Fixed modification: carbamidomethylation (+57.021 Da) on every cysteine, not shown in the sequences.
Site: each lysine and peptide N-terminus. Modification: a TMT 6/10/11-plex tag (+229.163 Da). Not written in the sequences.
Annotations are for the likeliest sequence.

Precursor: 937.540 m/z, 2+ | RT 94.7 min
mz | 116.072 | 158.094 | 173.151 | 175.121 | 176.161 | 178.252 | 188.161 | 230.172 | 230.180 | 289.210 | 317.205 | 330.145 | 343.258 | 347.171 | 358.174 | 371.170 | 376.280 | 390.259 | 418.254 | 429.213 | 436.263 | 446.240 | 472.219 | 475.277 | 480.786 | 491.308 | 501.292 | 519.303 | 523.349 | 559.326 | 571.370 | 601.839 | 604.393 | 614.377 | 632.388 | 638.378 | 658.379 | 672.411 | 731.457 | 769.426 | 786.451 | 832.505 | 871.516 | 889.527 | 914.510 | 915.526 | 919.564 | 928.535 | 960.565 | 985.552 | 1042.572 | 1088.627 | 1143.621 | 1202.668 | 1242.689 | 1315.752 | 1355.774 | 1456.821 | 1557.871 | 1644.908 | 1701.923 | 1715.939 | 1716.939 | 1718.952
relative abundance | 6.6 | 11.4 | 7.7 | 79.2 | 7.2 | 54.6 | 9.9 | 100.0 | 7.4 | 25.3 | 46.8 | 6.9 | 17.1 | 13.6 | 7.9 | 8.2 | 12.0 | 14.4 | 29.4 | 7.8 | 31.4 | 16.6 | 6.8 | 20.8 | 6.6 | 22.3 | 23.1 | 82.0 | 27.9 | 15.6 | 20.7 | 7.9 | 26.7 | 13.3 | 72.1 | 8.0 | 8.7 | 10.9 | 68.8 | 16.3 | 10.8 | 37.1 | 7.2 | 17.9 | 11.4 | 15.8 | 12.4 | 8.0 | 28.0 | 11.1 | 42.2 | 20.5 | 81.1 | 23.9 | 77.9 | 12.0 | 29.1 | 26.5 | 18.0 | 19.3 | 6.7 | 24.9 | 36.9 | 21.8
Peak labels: [(158.094, "y1-17"), (175.121, "y1"), (230.172, "intact tag"), (289.210, "a1"), (317.205, "b1"), (330.145, "y3-17"), (347.171, "y3"), (358.174, "internal-TGAQ"), (371.170, "internal-GAQN"), (390.259, "a2"), (418.254, "b2"), (429.213, "y4-17"), (446.240, "y4"), (491.308, "a3"), (501.292, "b3-18"), (519.303, "b3"), (559.326, "y5"), (604.393, "a4"), (614.377, "b4-18"), (632.388, "b4"), (672.411, "y6"), (731.457, "b5"), (769.426, "y7-17"), (786.451, "y7"), (832.505, "b6"), (871.516, "b7-18"), (889.527, "b7"), (914.510, "y8"), (928.535, "precursor-18^2"), (960.565, "b8"), (985.552, "y9"), (1042.572, "y10"), (1088.627, "b9"), (1143.621, "y11"), (1202.668, "b10"), (1242.689, "y12"), (1315.752, "b11"), (1355.774, "y13"), (1456.821, "y14"), (1557.871, "y15")]
Rank 1: STTIVTGAQNLLVGDR (near certain, 99%)
Chemical formula: C77[13C]4H141N22[15N]O27
Matched intensity: 75%
Backbone bonds with an ion: 14 of 15
Protein: Phenylalanine--tRNA ligase beta subunit (pheT, B8G0L9)
Position in protein: 73-88
Observed mass: 1873.065 Da
Residues whose order the peaks leave open: G14-D15

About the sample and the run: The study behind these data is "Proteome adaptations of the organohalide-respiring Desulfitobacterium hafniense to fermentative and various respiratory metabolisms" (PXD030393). The biological source of the sample is Desulfitobacterium hafniense DCB-2. The sample: strain: DCB-2; material: cells; extract: OFF-Gel peptide fraction; fraction: 05. The digest was prepared with trypsin. Acquired on Orbitrap Fusion Lumos with HCD.